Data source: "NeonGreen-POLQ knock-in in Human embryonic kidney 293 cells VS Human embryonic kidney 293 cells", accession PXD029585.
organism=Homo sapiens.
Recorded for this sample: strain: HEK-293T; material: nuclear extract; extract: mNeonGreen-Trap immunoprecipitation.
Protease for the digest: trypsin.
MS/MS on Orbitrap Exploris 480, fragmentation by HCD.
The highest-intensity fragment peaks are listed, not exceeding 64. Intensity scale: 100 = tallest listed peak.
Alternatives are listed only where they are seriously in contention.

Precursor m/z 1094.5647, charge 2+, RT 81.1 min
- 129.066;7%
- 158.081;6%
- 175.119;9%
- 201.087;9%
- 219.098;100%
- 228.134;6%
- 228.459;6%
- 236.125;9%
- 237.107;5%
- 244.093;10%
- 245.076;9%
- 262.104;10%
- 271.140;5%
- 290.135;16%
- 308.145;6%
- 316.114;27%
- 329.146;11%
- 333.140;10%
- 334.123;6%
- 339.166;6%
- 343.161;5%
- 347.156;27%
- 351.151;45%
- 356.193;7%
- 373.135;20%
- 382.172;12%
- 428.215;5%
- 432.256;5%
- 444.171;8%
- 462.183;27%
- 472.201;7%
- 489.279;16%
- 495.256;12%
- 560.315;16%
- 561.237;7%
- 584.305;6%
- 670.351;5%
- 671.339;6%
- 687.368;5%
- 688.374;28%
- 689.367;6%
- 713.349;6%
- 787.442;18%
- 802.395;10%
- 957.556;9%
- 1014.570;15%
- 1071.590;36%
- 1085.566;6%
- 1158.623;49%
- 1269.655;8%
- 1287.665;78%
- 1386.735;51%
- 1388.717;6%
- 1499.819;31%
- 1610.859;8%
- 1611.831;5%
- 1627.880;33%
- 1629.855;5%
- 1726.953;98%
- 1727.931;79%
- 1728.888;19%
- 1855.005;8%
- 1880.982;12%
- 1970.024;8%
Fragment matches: y1 175.119, GEE internal 316.114, b4 444.171, parent-18^2 1085.566, y10-18 1158.623, b11 1269.655, y11-17 1287.665, y12-17 1386.735, y15-18 1726.953, y15-17 1727.931
Suggested sequence: QGEELEVVQKEVAEM(ox)LKGR
P(correct): 55%
Close rivals: none close